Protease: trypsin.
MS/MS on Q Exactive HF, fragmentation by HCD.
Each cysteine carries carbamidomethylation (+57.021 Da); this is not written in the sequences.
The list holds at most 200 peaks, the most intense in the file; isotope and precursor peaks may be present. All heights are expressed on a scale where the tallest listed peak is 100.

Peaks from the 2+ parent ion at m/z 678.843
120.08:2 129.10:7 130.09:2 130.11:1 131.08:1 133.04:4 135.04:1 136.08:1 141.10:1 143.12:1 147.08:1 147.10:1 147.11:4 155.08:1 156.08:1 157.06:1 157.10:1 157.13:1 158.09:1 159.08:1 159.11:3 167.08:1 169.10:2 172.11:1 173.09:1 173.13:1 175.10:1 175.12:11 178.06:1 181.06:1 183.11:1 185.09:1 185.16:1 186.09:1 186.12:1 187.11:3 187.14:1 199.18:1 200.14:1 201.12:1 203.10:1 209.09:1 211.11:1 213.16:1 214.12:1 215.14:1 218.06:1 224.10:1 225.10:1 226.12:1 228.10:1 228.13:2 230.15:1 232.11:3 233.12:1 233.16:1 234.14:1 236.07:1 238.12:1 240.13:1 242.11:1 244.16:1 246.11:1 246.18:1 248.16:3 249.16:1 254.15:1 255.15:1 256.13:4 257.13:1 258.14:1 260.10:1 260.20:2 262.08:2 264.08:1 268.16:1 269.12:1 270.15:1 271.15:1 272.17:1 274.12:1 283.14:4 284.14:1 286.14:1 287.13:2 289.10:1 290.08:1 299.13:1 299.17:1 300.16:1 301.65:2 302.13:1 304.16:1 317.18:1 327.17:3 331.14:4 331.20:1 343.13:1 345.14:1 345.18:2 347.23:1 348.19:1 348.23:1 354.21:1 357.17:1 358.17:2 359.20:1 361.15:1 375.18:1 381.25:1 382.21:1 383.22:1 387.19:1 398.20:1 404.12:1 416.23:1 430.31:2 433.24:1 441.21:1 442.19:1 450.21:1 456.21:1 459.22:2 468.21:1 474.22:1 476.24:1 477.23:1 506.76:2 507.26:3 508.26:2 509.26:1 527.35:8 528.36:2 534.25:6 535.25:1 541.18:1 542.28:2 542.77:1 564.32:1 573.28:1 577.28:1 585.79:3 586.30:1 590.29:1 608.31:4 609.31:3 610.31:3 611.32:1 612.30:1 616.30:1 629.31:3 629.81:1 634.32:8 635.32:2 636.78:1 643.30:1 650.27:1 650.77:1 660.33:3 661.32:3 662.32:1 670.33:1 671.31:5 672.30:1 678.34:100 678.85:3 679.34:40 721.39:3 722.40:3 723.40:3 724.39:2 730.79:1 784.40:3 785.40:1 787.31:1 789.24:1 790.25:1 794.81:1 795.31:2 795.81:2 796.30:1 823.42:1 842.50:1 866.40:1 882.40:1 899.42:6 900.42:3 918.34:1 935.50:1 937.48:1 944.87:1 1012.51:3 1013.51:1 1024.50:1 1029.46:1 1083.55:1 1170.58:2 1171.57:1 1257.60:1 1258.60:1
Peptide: VSSAIDLHGENSK
Match confidence: 99%
PTMs: none; Elemental formula: C56H93N17O22; Bond coverage: 12 of 12; Specificity: one end was not made by the enzyme
Interpreted peaks: 129.10 y1-18, 130.09 y1-17, 130.11 y1-18 13C, 147.11 y1, 159.11 a2, 169.10 b2-18, 187.11 b2, 228.10 internal SSA-18, 234.14 y2, 246.11 internal SSA, 256.13 b3-18, 317.18 a4, 327.17 b4-18, 345.18 b4, 348.19 y3, 387.19 internal SAID, 441.21 y8-18^2, 450.21 y8^2, 459.22 y4-18, 477.23 y4, 506.76 y9^2, 534.25 y5, 535.25 y5 13C, 542.28 y10^2, 542.77 y10^2 13C, 573.28 b6, 577.28 y11-17^2, 585.79 y11^2, 586.30 y11^2 13C, 629.31 y12^2, 629.81 y12^2 13C, 670.33 prec-17^2, 671.31 y6, 678.85 prec^2, 784.40 y7, 785.40 y7 13C, 823.42 b8, 882.40 y8-17, 899.42 y8, 900.42 y8 13C, 1012.51 y9, 1013.51 y9 13C, 1083.55 y10, 1170.58 y11, 1171.57 y11 13C, 1257.60 y12, 1258.60 y12 13C